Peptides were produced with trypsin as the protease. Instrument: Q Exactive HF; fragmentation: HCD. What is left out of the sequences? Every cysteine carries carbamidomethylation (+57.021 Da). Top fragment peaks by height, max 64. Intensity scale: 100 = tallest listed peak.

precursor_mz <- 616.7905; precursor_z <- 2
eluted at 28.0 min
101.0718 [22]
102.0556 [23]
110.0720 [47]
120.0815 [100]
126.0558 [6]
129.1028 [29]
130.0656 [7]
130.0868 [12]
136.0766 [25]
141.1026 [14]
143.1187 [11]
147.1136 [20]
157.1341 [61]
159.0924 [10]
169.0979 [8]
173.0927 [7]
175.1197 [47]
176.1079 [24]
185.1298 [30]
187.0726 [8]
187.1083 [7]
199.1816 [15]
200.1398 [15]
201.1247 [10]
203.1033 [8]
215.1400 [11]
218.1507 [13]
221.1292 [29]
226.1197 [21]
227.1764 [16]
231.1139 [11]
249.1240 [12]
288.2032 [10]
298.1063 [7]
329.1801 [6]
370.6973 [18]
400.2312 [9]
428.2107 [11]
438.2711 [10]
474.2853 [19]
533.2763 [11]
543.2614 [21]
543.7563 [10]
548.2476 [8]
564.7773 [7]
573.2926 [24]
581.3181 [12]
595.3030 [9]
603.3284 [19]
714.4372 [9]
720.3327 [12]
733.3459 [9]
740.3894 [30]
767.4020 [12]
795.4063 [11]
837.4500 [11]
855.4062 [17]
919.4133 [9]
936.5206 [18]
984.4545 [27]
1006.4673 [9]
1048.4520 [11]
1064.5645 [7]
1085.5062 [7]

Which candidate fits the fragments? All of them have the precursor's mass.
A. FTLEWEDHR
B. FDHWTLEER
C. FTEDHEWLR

(C)

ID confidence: 99%
Assigned peaks:
102.0556 imm. E
110.0720 imm. H
120.0815 imm. F
159.0924 imm. W
175.1197 y1
221.1292 a2
231.1139 b2-H2O
249.1240 b2
288.2032 y2
370.6973 y5 2+
428.2107 y6 2+
474.2853 y3
543.2614 y8 2+
603.3284 y4
740.3894 y5
855.4062 y6
984.4545 y7
1085.5062 y8